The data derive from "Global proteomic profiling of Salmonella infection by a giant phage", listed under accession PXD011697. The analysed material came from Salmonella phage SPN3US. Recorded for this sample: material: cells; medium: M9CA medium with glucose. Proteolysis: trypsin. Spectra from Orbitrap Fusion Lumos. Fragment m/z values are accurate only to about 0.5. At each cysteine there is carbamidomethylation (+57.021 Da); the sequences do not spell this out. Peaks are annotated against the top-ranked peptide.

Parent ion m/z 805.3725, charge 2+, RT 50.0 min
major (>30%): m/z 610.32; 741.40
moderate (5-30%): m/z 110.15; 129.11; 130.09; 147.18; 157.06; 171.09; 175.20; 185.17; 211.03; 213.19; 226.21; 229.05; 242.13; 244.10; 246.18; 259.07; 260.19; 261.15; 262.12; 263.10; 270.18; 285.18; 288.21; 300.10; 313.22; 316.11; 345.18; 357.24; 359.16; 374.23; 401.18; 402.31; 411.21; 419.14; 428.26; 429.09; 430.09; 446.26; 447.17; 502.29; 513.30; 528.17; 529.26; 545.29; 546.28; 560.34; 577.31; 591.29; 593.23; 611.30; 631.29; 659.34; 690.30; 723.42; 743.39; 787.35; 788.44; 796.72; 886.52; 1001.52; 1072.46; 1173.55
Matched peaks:
175.20 y1+ +R
288.21 y2+ +L
513.30 y4+ +PQ
610.32 y5+ +P
723.42 y6+ +I
886.52 y7+ +Y
1072.46 y9+ +GE
1173.55 y10+ +T
157.06 y1-H2O+
270.18 y2-H2O+
593.23 y5-NH3+
259.07 b2-H2O+
419.14 b3-H2O+
611.30 y5+ M+1
Interpretation: EM[Oxidation]CTGEYIPPQLR
P(correct): 0.99
Modifications: oxidation on M2
Calculated mass: 1608.7276 Da
Bond coverage: 8 of 12
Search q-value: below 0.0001
Neutral mass: 1608.730 Da
Order not fixed by the main ion series: E1-C3, G5-E6, P10-Q11